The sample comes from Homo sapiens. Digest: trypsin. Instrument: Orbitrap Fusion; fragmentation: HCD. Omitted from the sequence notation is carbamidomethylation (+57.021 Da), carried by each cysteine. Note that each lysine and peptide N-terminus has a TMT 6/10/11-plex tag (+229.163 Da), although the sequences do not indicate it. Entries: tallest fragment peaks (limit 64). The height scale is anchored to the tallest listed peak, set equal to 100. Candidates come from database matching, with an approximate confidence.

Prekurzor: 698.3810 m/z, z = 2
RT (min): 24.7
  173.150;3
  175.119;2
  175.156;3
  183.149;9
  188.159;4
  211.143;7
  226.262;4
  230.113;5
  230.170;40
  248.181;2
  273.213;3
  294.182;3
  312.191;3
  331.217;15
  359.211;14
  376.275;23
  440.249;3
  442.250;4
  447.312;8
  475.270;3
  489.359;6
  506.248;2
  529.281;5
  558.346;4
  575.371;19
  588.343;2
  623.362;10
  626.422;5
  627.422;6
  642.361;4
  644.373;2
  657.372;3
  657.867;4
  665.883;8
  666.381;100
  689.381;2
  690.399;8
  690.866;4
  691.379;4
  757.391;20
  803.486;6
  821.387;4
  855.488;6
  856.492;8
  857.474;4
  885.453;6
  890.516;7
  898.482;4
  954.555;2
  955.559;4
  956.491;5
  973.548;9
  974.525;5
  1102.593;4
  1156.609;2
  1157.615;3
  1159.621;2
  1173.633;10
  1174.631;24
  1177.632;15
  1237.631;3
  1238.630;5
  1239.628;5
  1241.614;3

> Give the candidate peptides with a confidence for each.
EM(ox)SIDQAK
ID confidence: firm

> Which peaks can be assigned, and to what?
- precursor-CH4SO^2+, 666.381
- whole tag, 230.170
- y1, 376.275
- b5-CH4SO, 757.391
- y3, 575.371
- a1, 331.217
- b1, 359.211
- y7-CH4SO, 973.548
- y2, 447.312
- y4, 690.399
- y6, 890.516
- b6-CH4SO, 885.453
- y5, 803.486
- b3-CH4SO, 529.281
- b7-CH4SO, 956.491
- b2-CH4SO, 442.250
- y3-NH3, 558.346
- b5, 821.387
- precursor-H2O^2+, 689.381
- b2, 506.248

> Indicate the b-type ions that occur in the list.
b1, b2 and b5.

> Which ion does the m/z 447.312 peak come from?
Assignment for m/z 447.312: y2, i.e. the last 2 residues (AK), charge 1+.

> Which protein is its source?
Solute carrier family 12 member 2 (SLC12A2, P55011), residues 834 to 841.